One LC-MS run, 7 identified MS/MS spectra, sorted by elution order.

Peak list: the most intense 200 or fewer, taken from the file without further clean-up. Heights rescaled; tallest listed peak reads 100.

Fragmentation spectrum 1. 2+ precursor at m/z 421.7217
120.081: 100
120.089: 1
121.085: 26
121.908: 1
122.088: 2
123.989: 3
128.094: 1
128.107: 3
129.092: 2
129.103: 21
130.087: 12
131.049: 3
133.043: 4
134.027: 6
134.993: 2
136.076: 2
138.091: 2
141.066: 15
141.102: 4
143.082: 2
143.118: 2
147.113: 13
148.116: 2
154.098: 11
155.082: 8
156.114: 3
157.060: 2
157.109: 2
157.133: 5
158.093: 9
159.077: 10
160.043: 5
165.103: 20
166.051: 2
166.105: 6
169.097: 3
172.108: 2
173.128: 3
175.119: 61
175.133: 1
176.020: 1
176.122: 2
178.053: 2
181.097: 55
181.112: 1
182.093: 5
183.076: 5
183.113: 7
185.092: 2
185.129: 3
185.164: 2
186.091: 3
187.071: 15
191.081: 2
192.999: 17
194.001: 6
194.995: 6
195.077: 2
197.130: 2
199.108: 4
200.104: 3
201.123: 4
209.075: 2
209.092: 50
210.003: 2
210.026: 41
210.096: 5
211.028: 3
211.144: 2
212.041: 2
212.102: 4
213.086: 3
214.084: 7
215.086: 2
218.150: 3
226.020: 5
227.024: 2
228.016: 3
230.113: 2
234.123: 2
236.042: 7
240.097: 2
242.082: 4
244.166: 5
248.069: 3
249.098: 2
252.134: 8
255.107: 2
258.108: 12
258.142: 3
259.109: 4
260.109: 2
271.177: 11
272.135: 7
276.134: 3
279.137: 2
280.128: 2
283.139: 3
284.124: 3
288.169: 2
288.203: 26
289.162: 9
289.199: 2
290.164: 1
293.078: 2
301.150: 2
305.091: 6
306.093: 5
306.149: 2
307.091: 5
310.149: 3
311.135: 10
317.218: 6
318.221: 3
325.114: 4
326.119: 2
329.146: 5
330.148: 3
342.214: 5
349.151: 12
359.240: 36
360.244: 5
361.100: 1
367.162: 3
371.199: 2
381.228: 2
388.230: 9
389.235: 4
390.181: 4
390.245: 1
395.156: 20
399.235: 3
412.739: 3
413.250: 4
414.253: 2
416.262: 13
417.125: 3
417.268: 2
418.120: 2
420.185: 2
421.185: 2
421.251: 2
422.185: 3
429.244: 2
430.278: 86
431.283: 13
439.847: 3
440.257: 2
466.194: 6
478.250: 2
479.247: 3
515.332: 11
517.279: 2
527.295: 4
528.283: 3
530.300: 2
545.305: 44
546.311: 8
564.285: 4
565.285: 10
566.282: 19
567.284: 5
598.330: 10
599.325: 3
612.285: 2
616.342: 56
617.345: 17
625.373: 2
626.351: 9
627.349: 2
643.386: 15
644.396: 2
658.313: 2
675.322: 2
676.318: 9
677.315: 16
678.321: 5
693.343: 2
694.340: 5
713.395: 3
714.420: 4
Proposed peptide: EPADAAIR
Estimated confidence: 0.99
Chemical formula: C35H59N11O13 | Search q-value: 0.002 | Neutral mass: 841.429 Da
Interpreted peaks:
y1 175.12
y2 288.20
y3 359.24
y4 430.28
y5 545.31
y6 616.34
y7 713.40
y1-H2O 157.11
y1-NH3 158.09
y2-NH3 271.18
y3-NH3 342.21
y4-NH3 413.25
y5-H2O 527.30
y5-NH3 528.28
y6-H2O 598.33
b2-H2O 209.09
b3-H2O 280.13
b4-H2O 395.16
b5-H2O 466.19
a2 199.11
internal ADA 258.11
internal PAD 284.12
internal ADAA 329.15
y1 M+1 176.12
b2-H2O M+1 210.10
y3 M+1 360.24
y4-NH3 M+1 414.25
y4 M+1 431.28
y5 M+1 546.31
y6 M+1 617.35

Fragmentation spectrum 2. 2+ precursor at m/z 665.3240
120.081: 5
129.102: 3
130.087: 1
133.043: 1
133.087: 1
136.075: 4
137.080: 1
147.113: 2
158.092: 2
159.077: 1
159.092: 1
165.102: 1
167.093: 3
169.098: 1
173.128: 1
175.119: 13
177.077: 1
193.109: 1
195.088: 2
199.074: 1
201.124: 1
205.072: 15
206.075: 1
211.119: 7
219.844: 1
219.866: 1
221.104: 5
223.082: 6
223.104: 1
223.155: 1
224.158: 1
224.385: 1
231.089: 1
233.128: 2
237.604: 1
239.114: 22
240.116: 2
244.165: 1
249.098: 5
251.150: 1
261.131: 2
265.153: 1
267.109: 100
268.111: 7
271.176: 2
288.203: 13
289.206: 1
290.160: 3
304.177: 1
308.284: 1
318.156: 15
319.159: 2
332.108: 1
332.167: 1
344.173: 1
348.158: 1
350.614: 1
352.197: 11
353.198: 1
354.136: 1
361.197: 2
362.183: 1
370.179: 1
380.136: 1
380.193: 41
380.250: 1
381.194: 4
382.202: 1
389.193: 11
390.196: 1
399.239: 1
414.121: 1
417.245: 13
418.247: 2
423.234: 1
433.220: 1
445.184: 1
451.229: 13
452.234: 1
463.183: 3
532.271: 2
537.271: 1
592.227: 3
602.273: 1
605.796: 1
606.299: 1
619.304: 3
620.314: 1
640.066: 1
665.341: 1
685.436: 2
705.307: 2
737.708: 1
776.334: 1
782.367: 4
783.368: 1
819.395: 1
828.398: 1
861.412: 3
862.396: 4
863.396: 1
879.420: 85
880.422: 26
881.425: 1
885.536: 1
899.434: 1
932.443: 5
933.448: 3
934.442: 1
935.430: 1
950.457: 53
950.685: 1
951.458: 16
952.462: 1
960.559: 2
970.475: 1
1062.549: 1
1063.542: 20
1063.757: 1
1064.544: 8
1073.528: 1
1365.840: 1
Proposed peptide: EHIAKRAMENM
Estimated confidence: 0.85
Chemical formula: C54H92N18O17S2 | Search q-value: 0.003 | Neutral mass: 1328.633 Da
Interpreted peaks:
y7 879.42
y8 950.46
y9 1063.54
y9^2 532.27
b2 267.11
b3 380.19
b4 451.23
b5^2 290.16
y7-H2O 861.41
y7-NH3 862.40
y8-H2O 932.44
b2-H2O 249.10
b3-H2O 362.18
b4-H2O 433.22
a2 239.11
a3 352.20
a4 423.23
internal HI-CO 223.16
internal HI 251.15
a2 M+1 240.12
b2 M+1 268.11
a3 M+1 353.20
b3 M+1 381.19
b4 M+1 452.23
y7-NH3 M+1 863.40
y7 M+1 880.42
y7 M+2 881.43
y8-H2O M+1 933.45
y8 M+1 951.46
y8 M+2 952.46
y9 M+1 1064.54

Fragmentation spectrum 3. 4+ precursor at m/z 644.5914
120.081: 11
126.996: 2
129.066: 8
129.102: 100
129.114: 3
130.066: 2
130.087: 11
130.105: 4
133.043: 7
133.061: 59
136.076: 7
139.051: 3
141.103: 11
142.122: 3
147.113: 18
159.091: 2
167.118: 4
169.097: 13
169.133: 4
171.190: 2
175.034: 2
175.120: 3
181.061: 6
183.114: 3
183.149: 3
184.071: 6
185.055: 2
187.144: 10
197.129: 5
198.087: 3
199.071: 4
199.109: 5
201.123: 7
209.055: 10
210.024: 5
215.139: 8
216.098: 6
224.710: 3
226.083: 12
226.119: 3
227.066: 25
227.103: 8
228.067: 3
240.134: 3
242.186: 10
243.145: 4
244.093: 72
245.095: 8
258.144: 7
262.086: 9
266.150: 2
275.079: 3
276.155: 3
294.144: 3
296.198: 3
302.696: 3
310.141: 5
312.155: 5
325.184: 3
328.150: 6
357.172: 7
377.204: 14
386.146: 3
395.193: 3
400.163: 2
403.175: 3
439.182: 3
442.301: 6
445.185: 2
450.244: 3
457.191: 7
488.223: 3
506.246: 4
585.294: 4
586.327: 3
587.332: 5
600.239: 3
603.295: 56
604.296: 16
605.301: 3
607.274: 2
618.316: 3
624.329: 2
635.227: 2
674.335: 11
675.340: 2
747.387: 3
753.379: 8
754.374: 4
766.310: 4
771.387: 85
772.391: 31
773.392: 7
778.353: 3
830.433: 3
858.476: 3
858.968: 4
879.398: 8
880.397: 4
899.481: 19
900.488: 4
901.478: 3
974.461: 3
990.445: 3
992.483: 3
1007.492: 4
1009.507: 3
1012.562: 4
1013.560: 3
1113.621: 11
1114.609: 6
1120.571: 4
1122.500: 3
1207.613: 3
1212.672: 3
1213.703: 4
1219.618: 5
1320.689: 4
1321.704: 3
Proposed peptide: DQLTC[Carbamidomethyl]NKFDLKVTIKPAPETEK
Estimated confidence: 0.99
Chemical formula: C113H187N29O37S | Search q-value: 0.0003 | Neutral mass: 2574.336 Da
Interpreted peaks:
y1 147.11
y2 276.16
y3 377.20
y4 506.25
y5 603.30
y6 674.34
y7 771.39
y8 899.48
y8^2 450.24
y9 1012.56
y10 1113.62
y11 1212.67
y15^2 858.48
b2 244.09
b3 357.17
b9 1122.50
y1-H2O 129.10
y1-NH3 130.09
y2-H2O 258.14
y2-NH3^2 130.07
y5-H2O 585.29
y7-H2O 753.38
b2-H2O 226.08
b2-NH3 227.07
b5-H2O 600.24
b8-NH3 990.45
b14-NH3^2 830.43
a2 216.10
internal PA-CO 141.10
internal PA 169.10
internal VT-H2O 183.11
internal LT-CO 187.14
internal LT-H2O 197.13
internal PE-CO 199.11
internal VT 201.12
internal LT 215.14
internal PE 227.10
internal LK 242.19
internal NK 243.15
internal TC[Carbamidomethyl] 262.09
internal PAP 266.15
internal C[Carbamidomethyl]N 275.08
internal PET-H2O 310.14
internal PET 328.15
internal PAPE 395.19
internal C[Carbamidomethyl]NK 403.18
internal LKVT 442.30
internal PETE 457.19
imm F 120.08
imm C(cam) 133.04
b2-NH3 M+1 228.07
b2 M+1 245.10
y5 M+1 604.30
y5 M+2 605.30
y6 M+1 675.34
y7 M+1 772.39
y7 M+2 773.39
y8 M+1 900.49
y9 M+1 1013.56

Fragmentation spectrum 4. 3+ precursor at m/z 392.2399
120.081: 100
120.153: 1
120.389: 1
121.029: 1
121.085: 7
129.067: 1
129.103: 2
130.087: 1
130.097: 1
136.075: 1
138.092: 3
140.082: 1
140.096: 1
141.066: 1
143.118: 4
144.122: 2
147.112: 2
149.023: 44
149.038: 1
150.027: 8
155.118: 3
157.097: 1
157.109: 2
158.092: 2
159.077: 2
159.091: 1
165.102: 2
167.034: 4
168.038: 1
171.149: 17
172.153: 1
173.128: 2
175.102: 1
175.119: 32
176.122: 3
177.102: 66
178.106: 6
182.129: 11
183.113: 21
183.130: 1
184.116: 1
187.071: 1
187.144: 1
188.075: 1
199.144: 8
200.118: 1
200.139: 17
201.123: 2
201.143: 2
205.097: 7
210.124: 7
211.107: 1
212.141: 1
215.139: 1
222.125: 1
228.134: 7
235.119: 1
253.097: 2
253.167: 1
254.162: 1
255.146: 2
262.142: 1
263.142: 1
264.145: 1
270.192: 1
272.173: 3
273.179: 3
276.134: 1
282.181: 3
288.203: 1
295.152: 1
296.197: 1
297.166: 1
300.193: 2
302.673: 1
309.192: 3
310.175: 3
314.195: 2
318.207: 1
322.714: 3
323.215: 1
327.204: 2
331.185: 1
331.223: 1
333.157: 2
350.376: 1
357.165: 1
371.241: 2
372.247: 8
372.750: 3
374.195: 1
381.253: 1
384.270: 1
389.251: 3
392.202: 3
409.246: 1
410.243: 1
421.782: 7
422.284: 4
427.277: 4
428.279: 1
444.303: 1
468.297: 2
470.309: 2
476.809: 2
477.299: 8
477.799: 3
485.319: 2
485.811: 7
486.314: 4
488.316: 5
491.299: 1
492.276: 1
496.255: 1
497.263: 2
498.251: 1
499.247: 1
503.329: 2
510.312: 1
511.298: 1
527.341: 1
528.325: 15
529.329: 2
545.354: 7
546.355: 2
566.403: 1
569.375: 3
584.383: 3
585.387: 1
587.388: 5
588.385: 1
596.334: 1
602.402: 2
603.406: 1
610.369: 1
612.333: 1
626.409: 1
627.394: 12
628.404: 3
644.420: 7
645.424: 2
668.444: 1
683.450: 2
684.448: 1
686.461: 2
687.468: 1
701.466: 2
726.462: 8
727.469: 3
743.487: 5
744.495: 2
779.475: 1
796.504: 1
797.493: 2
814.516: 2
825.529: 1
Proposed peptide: GFQVVVTLRR
Estimated confidence: 0.99
Chemical formula: C53H91N17O13 | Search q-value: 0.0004 | Neutral mass: 1173.698 Da
Interpreted peaks:
y1 175.12
y2 331.22
y3 444.30
y4 545.35
y5 644.42
y5^2 322.71
y6 743.49
y6^2 372.25
y7^2 421.78
y8^2 485.81
b2 205.10
b3 333.16
y1-H2O 157.11
y1-NH3 158.09
y2-NH3 314.20
y3-NH3 427.28
y4-H2O 527.34
y4-NH3 528.33
y5-H2O 626.41
y5-NH3 627.39
y6-NH3 726.46
y7-NH3 825.53
y8-H2O^2 476.81
y8-NH3^2 477.30
a2 177.10
internal VV-CO 171.15
internal VT-CO 173.13
internal VT-H2O 183.11
internal TL-CO 187.14
internal VV 199.14
internal QV-CO 200.14
internal VT 201.12
internal TL 215.14
internal QV 228.13
internal LR 270.19
internal FQ 276.13
internal VVT-H2O 282.18
internal VVT 300.19
internal QVV 327.20
internal TLR 371.24
internal VTLR 470.31
imm F 120.08
internal VV-CO M+1 172.15
y1 M+1 176.12
a2 M+1 178.11
internal VT-H2O M+1 184.12
internal QV-CO M+1 201.14
y5^2 M+1 323.22
y6^2 M+1 372.75
y7^2 M+1 422.28
y3-NH3 M+1 428.28
y8-NH3^2 M+1 477.80
y8^2 M+1 486.31
y4-NH3 M+1 529.33
y4 M+1 546.36
y5 M+1 645.42
y6-NH3 M+1 727.47
y6 M+1 744.50

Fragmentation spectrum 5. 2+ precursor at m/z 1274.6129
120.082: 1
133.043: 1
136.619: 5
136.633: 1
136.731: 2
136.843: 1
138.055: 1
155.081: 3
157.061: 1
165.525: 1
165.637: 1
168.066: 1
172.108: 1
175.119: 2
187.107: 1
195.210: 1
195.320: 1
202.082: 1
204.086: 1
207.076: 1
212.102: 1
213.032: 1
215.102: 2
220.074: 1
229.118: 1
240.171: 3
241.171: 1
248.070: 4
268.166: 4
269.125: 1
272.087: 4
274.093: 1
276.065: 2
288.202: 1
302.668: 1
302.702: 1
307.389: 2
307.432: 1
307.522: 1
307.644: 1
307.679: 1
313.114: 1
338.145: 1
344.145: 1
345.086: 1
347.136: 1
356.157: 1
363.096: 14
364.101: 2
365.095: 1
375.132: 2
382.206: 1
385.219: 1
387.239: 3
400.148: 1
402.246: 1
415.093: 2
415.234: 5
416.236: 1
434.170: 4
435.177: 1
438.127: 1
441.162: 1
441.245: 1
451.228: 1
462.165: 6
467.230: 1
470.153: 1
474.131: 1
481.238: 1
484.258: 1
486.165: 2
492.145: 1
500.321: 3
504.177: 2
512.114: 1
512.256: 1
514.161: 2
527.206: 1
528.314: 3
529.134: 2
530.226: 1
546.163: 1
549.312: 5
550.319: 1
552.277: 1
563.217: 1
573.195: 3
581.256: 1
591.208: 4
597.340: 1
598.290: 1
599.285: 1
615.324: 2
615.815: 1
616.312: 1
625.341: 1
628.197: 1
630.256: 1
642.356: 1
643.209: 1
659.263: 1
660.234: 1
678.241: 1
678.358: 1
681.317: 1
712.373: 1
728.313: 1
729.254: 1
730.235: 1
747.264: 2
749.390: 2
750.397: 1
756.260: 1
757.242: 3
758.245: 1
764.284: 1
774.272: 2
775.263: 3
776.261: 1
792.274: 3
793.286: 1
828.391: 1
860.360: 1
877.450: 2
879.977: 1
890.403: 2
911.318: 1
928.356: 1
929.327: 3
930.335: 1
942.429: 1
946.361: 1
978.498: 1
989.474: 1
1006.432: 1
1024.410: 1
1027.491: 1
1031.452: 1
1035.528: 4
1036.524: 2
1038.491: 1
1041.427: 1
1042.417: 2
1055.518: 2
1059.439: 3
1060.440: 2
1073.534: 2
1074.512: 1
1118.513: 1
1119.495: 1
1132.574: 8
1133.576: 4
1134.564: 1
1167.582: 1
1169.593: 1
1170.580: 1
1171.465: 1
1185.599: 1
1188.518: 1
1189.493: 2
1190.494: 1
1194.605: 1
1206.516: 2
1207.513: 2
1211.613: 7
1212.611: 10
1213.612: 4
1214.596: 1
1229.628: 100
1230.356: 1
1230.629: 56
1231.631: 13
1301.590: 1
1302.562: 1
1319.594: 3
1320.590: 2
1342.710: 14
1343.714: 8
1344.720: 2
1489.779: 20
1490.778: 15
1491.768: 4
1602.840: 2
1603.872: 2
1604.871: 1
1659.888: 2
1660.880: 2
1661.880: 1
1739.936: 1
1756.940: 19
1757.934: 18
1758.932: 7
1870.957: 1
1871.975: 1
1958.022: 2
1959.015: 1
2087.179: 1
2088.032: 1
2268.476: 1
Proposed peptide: SC[Carbamidomethyl]DVESNPGIFLPPGTQAEFNLR
Estimated confidence: 0.99
Chemical formula: C111H170N30O37S | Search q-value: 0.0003 | Neutral mass: 2547.211 Da
Interpreted peaks:
y1 175.12
y2 288.20
y3 402.25
y4 549.31
y5 678.36
y6 749.39
y7 877.45
y8 978.50
y9 1035.53
y10 1132.57
y11 1229.63
y11^2 615.32
y12 1342.71
y13 1489.78
y15 1659.89
y16 1756.94
y18 1958.02
b2 248.07
b3 363.10
b4 462.17
b5 591.21
b6 678.24
b7 792.27
b9 946.36
b10 1059.44
b11 1206.52
b12 1319.59
y3-NH3 385.22
y11-H2O 1211.61
y11-NH3 1212.61
b3-H2O 345.09
b5-H2O 573.20
b6-H2O 660.23
b7-H2O 774.27
b7-NH3 775.26
b9-H2O 928.36
b9-NH3 929.33
b10-H2O 1041.43
b10-NH3 1042.42
b11-NH3 1189.49
b12-H2O 1301.59
b12-NH3 1302.56
a2 220.07
a4 434.17
a5 563.22
a7 764.28
a10 1031.45
internal PG 155.08
internal DV-CO 187.11
internal SN 202.08
internal NP 212.10
internal DV 215.10
internal VE 229.12
internal PGI 268.17
internal NPG 269.13
internal C[Carbamidomethyl]D 276.07
internal DVE 344.15
internal SNPG 356.16
internal C[Carbamidomethyl]DV 375.13
internal NPGI 382.21
internal PGIF 415.23
internal PPGTQ 481.24
internal C[Carbamidomethyl]DVE 504.18
internal PGIFL 528.31
internal PPGTQA 552.28
imm F 120.08
imm C(cam) 133.04
b3 M+1 364.10
internal PGIF M+1 416.24
a4 M+1 435.18
y4 M+1 550.32
y6 M+1 750.40
b7-NH3 M+1 776.26
b9-NH3 M+1 930.34
y9 M+1 1036.52
b10 M+1 1060.44
y10 M+1 1133.58
b11-NH3 M+1 1190.49
b11 M+1 1207.51
y11-NH3 M+1 1213.61
y11 M+1 1230.63
y11 M+2 1231.63
b12 M+1 1320.59
y12 M+1 1343.71
y12 M+2 1344.72
y13 M+1 1490.78
y15 M+1 1660.88
y15 M+2 1661.88
y16 M+1 1757.93
y16 M+2 1758.93
y18 M+1 1959.02

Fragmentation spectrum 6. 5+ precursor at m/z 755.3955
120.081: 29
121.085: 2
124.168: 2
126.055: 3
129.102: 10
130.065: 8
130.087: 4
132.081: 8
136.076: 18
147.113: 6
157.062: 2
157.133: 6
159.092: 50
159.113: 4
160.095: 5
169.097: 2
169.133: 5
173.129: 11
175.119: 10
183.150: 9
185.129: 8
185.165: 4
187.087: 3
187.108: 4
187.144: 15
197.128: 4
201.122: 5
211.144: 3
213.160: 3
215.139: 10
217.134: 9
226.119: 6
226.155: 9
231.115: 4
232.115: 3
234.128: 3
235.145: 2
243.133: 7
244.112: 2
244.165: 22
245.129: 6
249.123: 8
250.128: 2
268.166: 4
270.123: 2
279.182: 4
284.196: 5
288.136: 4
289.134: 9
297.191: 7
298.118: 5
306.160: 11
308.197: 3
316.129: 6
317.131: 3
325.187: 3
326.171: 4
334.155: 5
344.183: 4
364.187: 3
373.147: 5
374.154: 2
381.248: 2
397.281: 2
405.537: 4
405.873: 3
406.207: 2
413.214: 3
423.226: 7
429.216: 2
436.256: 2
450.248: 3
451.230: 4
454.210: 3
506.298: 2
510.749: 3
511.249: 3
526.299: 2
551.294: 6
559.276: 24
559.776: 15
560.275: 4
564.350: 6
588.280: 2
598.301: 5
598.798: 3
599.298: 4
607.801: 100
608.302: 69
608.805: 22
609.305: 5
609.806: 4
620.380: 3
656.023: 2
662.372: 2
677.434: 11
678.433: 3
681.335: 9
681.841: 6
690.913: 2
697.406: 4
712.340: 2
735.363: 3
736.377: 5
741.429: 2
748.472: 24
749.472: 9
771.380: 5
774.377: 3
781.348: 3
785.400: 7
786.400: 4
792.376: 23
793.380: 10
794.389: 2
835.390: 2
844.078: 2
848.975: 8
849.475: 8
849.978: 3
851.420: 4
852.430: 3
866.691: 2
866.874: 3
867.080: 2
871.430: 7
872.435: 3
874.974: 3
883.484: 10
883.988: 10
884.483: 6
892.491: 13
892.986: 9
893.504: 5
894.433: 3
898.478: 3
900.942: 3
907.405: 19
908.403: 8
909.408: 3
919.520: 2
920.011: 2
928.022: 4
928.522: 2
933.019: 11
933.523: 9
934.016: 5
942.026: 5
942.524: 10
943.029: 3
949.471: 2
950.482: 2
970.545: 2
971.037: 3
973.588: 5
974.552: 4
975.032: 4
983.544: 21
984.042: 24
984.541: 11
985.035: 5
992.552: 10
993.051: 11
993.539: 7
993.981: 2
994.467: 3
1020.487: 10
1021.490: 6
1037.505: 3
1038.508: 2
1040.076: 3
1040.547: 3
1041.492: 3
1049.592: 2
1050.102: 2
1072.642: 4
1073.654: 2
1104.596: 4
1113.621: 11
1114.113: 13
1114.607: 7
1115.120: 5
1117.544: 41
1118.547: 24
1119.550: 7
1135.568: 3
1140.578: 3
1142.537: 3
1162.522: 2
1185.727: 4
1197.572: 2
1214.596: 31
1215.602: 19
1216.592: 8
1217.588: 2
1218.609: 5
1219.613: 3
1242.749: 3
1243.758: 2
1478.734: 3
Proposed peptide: KPAPVALAPQVLGHTTDSVTLEWFPPIDGHFFER
Estimated confidence: 0.99
Chemical formula: C177H262N44O48 | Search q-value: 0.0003 | Neutral mass: 3771.941 Da
Interpreted peaks:
y1 175.12
y3 451.23
y3^2 226.12
y4 598.30
y5 735.36
y6 792.38
y7 907.41
y7^2 454.21
y8 1020.49
y8^2 510.75
y9 1117.54
y9^2 559.28
y10 1214.60
y10^2 607.80
y10^3 405.54
y11^2 681.34
y12^2 774.38
y20^2 1197.57
b2 226.16
b3 297.19
b6 564.35
b7 677.43
b8 748.47
b10 973.59
b11 1072.64
b12 1185.73
b13 1242.75
b17^2 848.98
b18^2 892.49
b19^2 942.03
b20^2 992.55
b22^2 1113.62
b3-H2O 279.18
b18-H2O^2 883.48
b19-H2O^2 933.02
b20-H2O^2 983.54
b21-H2O^2 1040.08
b22-H2O^2 1104.60
internal AL-CO 157.13
internal SV-CO 159.11
internal PA 169.10
internal PV-CO 169.13
internal VT-CO 173.13
internal PI-CO 183.15
internal AL 185.13
internal VL-CO 185.17
internal SV 187.11
internal TL-CO 187.14
internal PV 197.13
internal VT 201.12
internal PI 211.14
internal VL 213.16
internal TL 215.14
internal FP-CO 217.13
internal LE 243.13
internal FP 245.13
internal APV 268.17
internal VAL 284.20
internal EW-CO 288.14
internal EW-H2O 298.12
internal WF-CO 306.16
internal PPI 308.20
internal EW 316.13
internal PQV 325.19
internal PID 326.17
internal WF 334.16
internal TLE 344.18
internal PVAL 381.25
internal PPID 423.23
internal LEW 429.22
internal PAPVA 436.26
imm F 120.08
imm W 159.09
imm F M+1 121.09
imm W M+1 160.10
internal EW M+1 317.13
y10^3 M+1 405.87
y10^3 M+2 406.21
y8^2 M+1 511.25
y9^2 M+1 559.78
y9^2 M+2 560.28
y10^2 M+1 608.30
y10^2 M+2 608.81
y10^2 M+3 609.31
b7 M+1 678.43
y11^2 M+1 681.84
b8 M+1 749.47
y6 M+1 793.38
y6 M+2 794.39
b17^2 M+1 849.48
b17^2 M+2 849.98
b18-H2O^2 M+1 883.99
b18-H2O^2 M+2 884.48
b18^2 M+1 892.99
y7 M+1 908.40
y7 M+2 909.41
b19-H2O^2 M+1 933.52
b19^2 M+1 942.52
b19^2 M+2 943.03
b20-H2O^2 M+1 984.04
b20-H2O^2 M+2 984.54
b20-H2O^2 M+3 985.04
b20^2 M+1 993.05
y8 M+1 1021.49
b11 M+1 1073.65
y9 M+1 1118.55
y9 M+2 1119.55
y10 M+1 1215.60
b13 M+1 1243.76

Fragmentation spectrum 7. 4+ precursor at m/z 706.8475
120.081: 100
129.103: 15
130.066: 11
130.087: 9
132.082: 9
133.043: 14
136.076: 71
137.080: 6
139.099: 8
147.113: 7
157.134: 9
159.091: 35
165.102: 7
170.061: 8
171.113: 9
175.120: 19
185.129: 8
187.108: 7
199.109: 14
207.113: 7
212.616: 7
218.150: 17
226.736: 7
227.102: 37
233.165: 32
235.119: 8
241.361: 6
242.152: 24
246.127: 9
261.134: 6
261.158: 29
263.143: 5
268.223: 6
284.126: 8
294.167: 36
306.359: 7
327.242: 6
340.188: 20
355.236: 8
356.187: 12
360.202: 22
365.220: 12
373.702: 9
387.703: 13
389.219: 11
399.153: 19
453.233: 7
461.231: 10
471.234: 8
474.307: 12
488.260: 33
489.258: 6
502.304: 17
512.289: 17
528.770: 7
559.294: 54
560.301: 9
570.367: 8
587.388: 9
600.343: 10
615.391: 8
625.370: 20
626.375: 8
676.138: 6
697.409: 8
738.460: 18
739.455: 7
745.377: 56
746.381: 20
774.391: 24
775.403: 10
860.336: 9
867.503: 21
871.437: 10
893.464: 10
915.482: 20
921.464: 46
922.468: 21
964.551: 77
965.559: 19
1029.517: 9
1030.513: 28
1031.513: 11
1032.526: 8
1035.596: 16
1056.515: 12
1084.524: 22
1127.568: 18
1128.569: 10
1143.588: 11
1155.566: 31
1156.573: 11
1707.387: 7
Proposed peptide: LFLGALPGEDSSTSFC[Carbamidomethyl]LNGLWAQGQR
Estimated confidence: 0.90
Chemical formula: C125H190N34O39S | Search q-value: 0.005 | Neutral mass: 2823.361 Da
Interpreted peaks:
y1 175.12
y3 360.20
y4 488.26
y5 559.29
y6 745.38
y8 915.48
y9 1029.52
b2 261.16
b5 502.30
b6 615.39
y4-NH3 471.23
a2 233.17
a5 474.31
internal LGA 242.15
internal PGE 284.13
internal LGAL 355.24
internal FLGA 389.22
internal PGED 399.15
imm F 120.08
imm C(cam) 133.04
imm W 159.09
y5 M+1 560.30
y6 M+1 746.38

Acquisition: The origin of the sample is Homo sapiens. Recorded for this sample: material: serum; clinical group: HLA-conferred type 1 diabetes risk; time: time of delivery. Enzyme used for proteolysis: trypsin. Fragmentation by HCD; spectra measured on Q Exactive HF.